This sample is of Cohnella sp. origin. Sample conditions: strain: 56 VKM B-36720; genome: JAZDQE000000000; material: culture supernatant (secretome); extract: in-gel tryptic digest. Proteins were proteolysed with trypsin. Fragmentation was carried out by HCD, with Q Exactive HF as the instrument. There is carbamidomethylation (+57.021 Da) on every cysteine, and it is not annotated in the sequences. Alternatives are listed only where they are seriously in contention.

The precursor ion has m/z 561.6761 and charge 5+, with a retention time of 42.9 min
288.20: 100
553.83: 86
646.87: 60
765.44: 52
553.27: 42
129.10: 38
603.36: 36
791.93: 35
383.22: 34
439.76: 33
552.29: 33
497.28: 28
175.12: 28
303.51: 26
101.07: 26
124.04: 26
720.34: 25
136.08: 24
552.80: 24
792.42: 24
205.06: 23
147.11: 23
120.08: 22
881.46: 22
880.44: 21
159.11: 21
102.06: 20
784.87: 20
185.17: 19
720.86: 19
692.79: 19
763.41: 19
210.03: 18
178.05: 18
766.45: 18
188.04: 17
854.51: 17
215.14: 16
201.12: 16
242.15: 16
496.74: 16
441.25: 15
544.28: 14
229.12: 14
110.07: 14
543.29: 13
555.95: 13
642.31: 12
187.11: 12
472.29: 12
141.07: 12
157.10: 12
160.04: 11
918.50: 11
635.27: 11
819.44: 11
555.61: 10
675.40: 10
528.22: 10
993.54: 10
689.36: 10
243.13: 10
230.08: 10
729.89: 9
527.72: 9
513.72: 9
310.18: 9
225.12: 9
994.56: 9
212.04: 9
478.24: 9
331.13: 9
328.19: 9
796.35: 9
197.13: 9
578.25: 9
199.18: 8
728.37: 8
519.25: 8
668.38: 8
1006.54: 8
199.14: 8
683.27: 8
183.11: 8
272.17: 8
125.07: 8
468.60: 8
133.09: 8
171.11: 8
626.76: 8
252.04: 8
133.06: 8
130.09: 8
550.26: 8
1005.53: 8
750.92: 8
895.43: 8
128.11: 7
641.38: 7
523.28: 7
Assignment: GM(+15.99)M(+15.99)TTIHSYTNDQSVLDLPHKDLR (near certain, 99%)
Monoisotopic mass: 2803.3269 Da
Precursor error: +6.1 ppm
Cleavages seen: 14 of 23
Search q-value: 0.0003
Annotated peaks:
* 101.07 = Imm-Q
* 110.07 = Imm-H
* 136.08 = Imm-Y
* 141.07 = b2-CH4SO
* 175.12 = y1
* 205.06 = b2
* 288.20 = y2
* 328.19 = internal VLD
* 331.13 = internal TND
* 383.22 = y6^2
* 439.76 = y7^2
* 478.24 = internal PHKD
* 497.28 = y8^2
* 527.72 = b9^2
* 528.22 = b9^2 iso1
* 553.83 = y9^2
* 578.25 = b10^2
* 603.36 = y10^2
* 626.76 = b11-NH3^2
* 635.27 = b11^2
* 646.87 = y11^2
* 668.38 = y5
* 692.79 = b12^2
* 765.44 = y6
* 993.54 = y8